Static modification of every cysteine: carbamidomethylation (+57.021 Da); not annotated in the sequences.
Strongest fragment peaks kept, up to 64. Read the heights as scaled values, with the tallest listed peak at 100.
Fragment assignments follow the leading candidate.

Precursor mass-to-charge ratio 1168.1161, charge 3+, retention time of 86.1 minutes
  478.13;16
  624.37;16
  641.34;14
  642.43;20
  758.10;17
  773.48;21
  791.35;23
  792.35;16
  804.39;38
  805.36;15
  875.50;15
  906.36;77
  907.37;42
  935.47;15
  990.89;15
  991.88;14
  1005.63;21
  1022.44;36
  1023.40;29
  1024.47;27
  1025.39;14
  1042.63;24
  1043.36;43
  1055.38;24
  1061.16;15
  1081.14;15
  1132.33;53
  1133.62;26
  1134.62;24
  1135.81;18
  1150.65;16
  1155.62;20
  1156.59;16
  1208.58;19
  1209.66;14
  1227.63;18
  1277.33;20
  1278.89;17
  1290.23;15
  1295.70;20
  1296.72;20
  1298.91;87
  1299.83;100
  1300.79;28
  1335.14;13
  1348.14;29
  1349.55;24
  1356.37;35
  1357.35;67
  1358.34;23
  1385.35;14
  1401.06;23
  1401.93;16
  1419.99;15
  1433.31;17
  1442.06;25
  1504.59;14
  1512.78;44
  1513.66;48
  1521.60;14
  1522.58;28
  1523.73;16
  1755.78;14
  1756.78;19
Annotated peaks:
* 1298.91 = y_22++
* 906.36 = b_8+
* 1132.33 = b_10+
* 1512.78 = b_26++
* 907.37 = b_8+ isotope
* 804.39 = y_6+
* 1022.44 = y_8+
* 1356.37 = y_23++
* 1023.40 = y_8+ isotope
* 1055.38 = y_18++
* 1349.55 = b_24++
* 791.35 = b_7+
* 1208.58 = y_9+
* 1756.78 = b_16+ isotope
* 478.13 = y_4+
* 935.47 = y_7+
* 990.89 = y_16++
* 805.36 = y_6+ isotope
* 1521.60 = b_14+
* 1755.78 = b_16+
* 1209.66 = y_9+ isotope
* 641.34 = y_5+
* 1504.59 = b_14-NH3+
Top hit: TCACQGLDPETCGASFSFGCSWSMYYNGCK via the M+1 peak
P(correct): 0.80
Close rivals: another sequence or form, probability 0.20
Neutral mass: 3501.326 Da (M+1 peak)

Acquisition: The sample analysed here came from Homo sapiens. The study examines how ascorbic acid restores TET2 dioxygenase activity in TET2-mutant myeloid neoplasia and how lysine acetylation of TET2 modulates this effect. These runs are LC-MS/MS analyses of TET2 protein, ectopically expressed in HEK293T cells and immunoprecipitated, to map lysine acetylation sites. The digesting enzyme was trypsin. The instrument in this experiment was LTQ Orbitrap Elite; ions were fragmented by CID. Low-resolution MS/MS; allow 0.5 m/z on fragment masses.